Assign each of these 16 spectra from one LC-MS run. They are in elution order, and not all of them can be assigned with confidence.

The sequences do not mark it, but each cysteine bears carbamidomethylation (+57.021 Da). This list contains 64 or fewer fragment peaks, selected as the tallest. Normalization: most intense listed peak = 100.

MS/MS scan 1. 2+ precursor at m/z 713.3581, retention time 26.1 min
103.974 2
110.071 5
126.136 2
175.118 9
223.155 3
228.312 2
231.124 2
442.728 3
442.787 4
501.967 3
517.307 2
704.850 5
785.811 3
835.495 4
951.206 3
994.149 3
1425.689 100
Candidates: no reliable match

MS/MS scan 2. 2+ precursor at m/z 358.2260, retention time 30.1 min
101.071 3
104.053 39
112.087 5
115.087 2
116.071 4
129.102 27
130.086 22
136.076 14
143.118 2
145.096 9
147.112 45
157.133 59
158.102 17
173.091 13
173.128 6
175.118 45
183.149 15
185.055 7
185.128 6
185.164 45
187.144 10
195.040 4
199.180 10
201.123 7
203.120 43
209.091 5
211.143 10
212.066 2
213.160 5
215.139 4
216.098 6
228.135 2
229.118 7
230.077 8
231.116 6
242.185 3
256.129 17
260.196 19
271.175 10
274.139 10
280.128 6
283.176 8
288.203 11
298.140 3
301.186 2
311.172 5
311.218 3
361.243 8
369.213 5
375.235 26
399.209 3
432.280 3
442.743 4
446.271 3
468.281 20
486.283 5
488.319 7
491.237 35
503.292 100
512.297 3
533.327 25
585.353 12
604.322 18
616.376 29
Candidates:
  VLGGTIR: 0.75
Ions assigned:
mz,ion
503.292,y5
185.164,a2
175.118,y1
616.376,y6
288.203,y2
271.175,y2-NH3
216.098,internal GGT
213.160,b2
112.087,immonium R-NH3
242.185,a3
446.271,y4
228.135,internal LGG

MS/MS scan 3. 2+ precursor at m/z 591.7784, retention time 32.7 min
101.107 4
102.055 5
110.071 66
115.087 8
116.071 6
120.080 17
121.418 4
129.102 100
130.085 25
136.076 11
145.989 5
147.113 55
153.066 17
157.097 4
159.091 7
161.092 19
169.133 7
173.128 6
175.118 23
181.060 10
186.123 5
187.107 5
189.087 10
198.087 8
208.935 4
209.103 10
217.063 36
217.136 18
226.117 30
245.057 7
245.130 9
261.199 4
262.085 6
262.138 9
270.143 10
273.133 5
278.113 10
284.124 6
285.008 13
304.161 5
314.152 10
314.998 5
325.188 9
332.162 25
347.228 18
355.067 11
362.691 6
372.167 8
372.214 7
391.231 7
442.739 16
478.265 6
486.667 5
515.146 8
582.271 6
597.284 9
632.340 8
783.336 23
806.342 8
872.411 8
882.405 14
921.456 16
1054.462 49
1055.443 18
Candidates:
  KGDVNSFMER: 0.90
Ions assigned:
mz,ion
1054.462,y9
783.336,y6
175.118,y1
120.080,immonium F
882.405,y7
582.271,y4
284.124,b3-NH3
102.055,immonium E
304.161,y2
186.123,b2
101.107,a1

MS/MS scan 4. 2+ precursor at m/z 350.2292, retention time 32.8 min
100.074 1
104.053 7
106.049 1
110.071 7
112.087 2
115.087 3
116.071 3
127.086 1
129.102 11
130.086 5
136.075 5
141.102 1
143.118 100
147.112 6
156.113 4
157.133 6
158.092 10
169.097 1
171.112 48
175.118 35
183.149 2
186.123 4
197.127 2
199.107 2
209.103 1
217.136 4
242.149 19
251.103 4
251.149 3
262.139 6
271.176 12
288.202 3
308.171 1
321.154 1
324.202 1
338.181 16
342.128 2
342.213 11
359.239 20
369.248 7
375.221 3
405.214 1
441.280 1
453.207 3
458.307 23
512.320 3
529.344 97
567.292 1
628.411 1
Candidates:
  AVAVALR: 0.95
Ions assigned:
mz,ion
143.118,a2
529.344,y5
171.112,b2
175.118,y1
458.307,y4
359.239,y3
242.149,b3
271.176,y2-NH3
342.213,y3-NH3
158.092,y1-NH3
288.202,y2
512.320,y5-NH3
112.087,immonium R-NH3
441.280,y4-NH3
628.411,y6

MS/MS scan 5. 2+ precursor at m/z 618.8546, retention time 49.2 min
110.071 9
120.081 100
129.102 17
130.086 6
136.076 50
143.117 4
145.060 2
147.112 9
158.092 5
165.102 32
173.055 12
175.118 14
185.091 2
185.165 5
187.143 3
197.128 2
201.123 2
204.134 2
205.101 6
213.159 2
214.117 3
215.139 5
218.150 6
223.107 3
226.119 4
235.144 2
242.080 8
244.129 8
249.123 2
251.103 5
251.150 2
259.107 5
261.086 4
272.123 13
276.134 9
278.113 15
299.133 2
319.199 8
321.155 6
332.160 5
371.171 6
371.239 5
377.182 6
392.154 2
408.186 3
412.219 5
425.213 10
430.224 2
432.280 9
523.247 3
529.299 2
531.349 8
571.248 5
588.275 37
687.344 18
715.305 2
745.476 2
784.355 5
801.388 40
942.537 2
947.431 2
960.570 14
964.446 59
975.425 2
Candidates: unknown
Some peaks fit a peptide that may have been co-isolated: DGVYNVYSYR (2+), giving b2 173.055, y1 175.118, b3 272.123, y3 425.213, y4 588.275, y5 687.344, y6 801.388, y7 964.446

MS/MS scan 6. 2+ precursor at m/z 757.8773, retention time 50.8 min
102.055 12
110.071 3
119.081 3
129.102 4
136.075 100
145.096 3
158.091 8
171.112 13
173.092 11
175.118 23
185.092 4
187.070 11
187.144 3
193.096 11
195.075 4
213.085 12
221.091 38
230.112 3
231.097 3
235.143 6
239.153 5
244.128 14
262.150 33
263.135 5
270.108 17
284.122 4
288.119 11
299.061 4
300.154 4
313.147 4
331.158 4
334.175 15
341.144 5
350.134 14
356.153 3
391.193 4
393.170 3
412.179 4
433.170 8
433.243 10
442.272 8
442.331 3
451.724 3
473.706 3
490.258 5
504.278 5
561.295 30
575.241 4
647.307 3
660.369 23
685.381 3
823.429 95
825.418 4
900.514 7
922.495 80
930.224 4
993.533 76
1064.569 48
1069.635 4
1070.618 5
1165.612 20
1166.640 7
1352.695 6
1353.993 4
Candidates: no peptide assigned

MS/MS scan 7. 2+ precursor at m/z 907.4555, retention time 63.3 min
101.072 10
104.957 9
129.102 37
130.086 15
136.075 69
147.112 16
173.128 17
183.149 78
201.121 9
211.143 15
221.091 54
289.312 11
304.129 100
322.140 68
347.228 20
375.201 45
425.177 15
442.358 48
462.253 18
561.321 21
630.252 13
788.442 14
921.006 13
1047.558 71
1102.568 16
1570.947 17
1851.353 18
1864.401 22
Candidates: unknown

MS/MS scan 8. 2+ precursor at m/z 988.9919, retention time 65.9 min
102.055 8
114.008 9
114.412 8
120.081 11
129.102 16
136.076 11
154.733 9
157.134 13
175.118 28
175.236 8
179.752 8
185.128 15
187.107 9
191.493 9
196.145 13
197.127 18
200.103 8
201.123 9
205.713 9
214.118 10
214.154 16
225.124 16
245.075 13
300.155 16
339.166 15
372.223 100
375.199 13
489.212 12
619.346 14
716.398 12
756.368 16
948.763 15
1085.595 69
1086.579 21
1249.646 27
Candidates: unidentified

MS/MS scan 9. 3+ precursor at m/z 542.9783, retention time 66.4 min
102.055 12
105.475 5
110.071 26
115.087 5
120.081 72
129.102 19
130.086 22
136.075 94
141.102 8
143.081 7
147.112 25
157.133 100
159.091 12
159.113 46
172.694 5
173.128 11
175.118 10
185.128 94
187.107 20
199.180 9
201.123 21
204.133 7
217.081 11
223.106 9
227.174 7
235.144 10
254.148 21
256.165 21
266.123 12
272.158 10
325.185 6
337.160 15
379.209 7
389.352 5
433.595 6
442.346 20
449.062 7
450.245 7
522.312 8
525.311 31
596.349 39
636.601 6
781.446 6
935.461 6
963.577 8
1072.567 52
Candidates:
  IAALSVSEFIAHQLK: 0.90
Ions assigned:
mz,ion
157.133,a2
185.128,b2
120.081,immonium F
1072.567,y9
159.113,internal SV-CO
596.349,y5
525.311,y4
110.071,immonium H
147.112,y1
130.086,y1-NH3
201.123,internal LS
256.165,b3
254.148,internal ALS-H2O
187.107,internal SV
129.102,y1-H2O
337.160,internal AHQ
266.123,internal HQ
102.055,immonium E
173.128,internal LS-CO
217.081,internal SE
272.158,internal ALS
143.081,internal AA
379.209,internal HQL
450.245,internal IAHQ
115.087,internal AA-CO

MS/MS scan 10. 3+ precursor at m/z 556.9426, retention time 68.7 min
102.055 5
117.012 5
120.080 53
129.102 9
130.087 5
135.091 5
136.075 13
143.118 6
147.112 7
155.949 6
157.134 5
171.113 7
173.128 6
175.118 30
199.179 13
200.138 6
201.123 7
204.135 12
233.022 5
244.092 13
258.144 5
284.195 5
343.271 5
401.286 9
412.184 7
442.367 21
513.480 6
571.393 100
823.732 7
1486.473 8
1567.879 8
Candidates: unassigned

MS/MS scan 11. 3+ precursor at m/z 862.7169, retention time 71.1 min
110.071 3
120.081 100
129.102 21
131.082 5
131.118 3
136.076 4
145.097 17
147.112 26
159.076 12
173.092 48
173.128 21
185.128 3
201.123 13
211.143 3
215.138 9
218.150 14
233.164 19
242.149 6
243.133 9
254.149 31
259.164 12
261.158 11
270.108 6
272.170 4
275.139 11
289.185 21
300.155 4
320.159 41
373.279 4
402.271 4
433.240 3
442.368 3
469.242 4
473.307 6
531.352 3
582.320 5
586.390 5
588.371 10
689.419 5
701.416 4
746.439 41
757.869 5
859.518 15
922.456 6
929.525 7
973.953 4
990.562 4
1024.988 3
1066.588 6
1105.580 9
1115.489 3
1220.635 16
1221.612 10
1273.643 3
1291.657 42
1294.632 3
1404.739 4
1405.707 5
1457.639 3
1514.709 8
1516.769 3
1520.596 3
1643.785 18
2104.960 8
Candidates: unassigned
Some peaks fit a peptide that may have been co-isolated: TAFIADDMLGTGGTLLK (2+), giving y1 147.112, b2 173.092, b3 320.159, y3 373.279, y5 531.352, y6 588.371, y7 689.419, y8 746.439, y10 990.562, y13 1291.657, y14 1404.739

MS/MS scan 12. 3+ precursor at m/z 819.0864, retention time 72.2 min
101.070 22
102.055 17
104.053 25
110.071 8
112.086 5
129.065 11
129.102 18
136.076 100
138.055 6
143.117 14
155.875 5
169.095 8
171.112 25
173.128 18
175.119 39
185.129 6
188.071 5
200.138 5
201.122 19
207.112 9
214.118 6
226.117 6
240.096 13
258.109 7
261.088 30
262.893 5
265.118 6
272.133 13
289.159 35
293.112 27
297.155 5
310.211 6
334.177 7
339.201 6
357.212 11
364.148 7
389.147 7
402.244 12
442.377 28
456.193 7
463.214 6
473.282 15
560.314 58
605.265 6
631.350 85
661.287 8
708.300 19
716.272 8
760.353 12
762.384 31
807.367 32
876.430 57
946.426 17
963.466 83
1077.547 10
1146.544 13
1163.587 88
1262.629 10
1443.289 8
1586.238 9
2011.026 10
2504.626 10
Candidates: not identified
Some peaks fit a peptide that may have been co-isolated: VAYEMGGVMEQVSLSNMASAINR (3+), giving b2 171.112, y1 175.119, b3 334.177, y3 402.244, y4 473.282, y5 560.314, y6 631.350, b7 708.300, b8 807.367, y8 876.430, y9 963.466, y11 1163.587

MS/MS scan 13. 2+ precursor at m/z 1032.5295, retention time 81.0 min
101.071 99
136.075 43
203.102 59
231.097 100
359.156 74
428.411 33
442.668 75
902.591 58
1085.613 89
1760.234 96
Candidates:
  TEQYTGADIEGVILNAIEK: 0.60
Ions assigned:
mz,ion
231.097,b2
101.071,immonium Q
1085.613,y10
359.156,b3
203.102,a2
136.075,immonium Y

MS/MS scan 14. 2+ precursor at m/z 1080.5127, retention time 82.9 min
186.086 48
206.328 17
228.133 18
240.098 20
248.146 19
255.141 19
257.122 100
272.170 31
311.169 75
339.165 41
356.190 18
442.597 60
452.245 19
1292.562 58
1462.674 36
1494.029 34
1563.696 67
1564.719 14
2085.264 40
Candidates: unknown

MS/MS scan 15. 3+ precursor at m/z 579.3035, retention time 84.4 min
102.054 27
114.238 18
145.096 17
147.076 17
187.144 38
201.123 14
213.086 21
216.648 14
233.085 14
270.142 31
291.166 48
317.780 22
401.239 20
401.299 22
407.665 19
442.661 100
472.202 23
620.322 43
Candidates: no reliable match

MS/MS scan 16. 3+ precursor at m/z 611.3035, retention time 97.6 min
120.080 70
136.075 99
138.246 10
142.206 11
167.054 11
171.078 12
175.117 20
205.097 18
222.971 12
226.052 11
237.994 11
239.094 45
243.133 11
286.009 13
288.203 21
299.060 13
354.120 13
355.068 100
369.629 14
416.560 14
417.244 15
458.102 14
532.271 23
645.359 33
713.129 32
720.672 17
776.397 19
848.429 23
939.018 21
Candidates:
  LEGFDIFYAMLDEIR: 0.98
Ions assigned:
mz,ion
136.075,immonium Y
120.080,immonium F
645.359,y5
532.271,y4
288.203,y2
175.117,y1
776.397,y6
205.097,internal GF
417.244,y3
243.133,b2

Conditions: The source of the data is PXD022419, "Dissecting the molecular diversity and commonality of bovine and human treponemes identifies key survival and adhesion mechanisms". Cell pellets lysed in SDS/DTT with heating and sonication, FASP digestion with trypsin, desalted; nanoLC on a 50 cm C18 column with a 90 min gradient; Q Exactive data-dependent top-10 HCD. Recorded for this sample: material: cell pellet. Proteins were subjected to digestion with trypsin. MS/MS acquired on Q Exactive.